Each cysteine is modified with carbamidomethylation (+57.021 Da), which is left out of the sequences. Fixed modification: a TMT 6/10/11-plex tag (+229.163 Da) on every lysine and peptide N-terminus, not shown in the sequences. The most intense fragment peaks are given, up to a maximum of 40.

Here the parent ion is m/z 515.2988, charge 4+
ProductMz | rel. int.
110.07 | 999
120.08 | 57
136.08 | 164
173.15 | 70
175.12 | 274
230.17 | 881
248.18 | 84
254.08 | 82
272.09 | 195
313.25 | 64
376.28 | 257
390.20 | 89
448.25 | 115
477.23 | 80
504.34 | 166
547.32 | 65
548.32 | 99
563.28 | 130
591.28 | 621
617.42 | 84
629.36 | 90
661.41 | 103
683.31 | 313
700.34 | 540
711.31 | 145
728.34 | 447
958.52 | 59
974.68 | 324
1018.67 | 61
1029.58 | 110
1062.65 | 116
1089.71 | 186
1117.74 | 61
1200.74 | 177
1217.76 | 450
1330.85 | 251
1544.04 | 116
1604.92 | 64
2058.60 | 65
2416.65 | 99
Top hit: CSNHLQDKIQK
Assignment confidence: 0.99
Other possibilities: none
PTMs: only the fixed ones; Theoretical neutral mass: 2057.1660 Da; Precursor error: +0.0 ppm; Share of listed intensity explained: 70%; Bond coverage: 10 of 10; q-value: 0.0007; Taxon: Homo sapiens; Precursor neutral mass: 2057.166 Da
Fragment assignments:
ion	m/z
y1	376.28
y2	504.34
y3	617.42
y4	974.68
y5	1089.71
y6	1217.76
y7	1330.85
b1	390.20
b2	477.23
b3	591.28
b4	728.34
y6-17	1200.74
b4-17	711.31
a3	563.28
a4	700.34
Imm-H	110.07
intact tag	230.17

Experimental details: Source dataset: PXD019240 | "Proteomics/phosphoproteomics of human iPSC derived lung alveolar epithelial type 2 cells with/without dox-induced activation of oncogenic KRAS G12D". Material from Homo sapiens was analysed. Experimental condition: strain: iPSC line with NKX2-1 GFP and SFTPC tdTomato reporters; material: iPSC-derived alveolar epithelial type 2 cells; genotype: doxycycline-inducible KRAS G12D in AAVS1; extract: whole proteome; tmt mix: doxycycline vs vehicle. The proteins were cleaved with trypsin. Instrument: Q Exactive HF-X. Multiply charged fragments may be listed at their singly charged m/z, since the data were charge-deconvoluted.